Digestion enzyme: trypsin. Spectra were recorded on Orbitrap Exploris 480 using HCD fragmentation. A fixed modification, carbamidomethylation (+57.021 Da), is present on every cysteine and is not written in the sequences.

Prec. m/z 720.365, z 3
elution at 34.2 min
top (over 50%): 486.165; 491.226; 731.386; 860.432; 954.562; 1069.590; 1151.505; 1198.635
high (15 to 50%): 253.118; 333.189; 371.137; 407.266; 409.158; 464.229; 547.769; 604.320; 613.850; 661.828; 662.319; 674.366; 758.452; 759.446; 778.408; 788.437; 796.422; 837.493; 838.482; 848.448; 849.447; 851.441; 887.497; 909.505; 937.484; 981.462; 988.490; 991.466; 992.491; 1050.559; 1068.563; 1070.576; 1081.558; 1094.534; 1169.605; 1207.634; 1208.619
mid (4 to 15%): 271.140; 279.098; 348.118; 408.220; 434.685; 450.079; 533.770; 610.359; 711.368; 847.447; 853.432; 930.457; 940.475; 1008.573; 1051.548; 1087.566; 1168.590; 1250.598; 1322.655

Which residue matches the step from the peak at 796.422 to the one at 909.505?
The residue matching the gap of 113.083 is leucine or isoleucine (L/I), residue mass 113.084.

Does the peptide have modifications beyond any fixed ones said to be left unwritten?
No, none to report.

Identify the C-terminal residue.
It is arginine (R).

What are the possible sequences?
EVAPGLGTALVCMEGPIMASR 90%

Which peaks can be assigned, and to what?
333.189 [y3], 464.229 [y4], 674.366 [y6], 731.386 [y7], 778.408 [b9-H2O], 796.422 [b9], 853.432 [y16++], 860.432 [y8], 909.505 [b10], 930.457 [y18++], 991.466 [y9], 1008.573 [b11], 1151.505 [y10], 1168.590 [b12]